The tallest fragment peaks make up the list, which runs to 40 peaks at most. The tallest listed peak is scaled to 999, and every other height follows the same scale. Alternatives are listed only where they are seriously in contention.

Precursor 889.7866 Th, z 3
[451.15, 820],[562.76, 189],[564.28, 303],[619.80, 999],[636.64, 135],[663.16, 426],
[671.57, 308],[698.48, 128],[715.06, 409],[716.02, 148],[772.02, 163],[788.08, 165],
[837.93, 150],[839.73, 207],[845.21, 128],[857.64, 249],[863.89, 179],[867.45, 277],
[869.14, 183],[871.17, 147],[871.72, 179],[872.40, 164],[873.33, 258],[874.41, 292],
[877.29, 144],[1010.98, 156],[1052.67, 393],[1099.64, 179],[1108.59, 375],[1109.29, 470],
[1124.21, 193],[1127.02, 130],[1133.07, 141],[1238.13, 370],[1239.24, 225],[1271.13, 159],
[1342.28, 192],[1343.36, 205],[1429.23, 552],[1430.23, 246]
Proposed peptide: unknown

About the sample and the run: organism=Bacillus phage SPO1. Sample conditions: material: phage-infected cell lysate; extract: soluble protein after heat treatment (PISA); multiplexed conditions: buffer control, 3′3′-cGAMP 200 µM, 3′3′-cGG 200 µM; heat gradient 48–58 °C. Protease used: trypsin. The instrument was Orbitrap Eclipse, and the fragmentation method was CID. Fragments were measured at unit resolution, so match them within 0.5 m/z.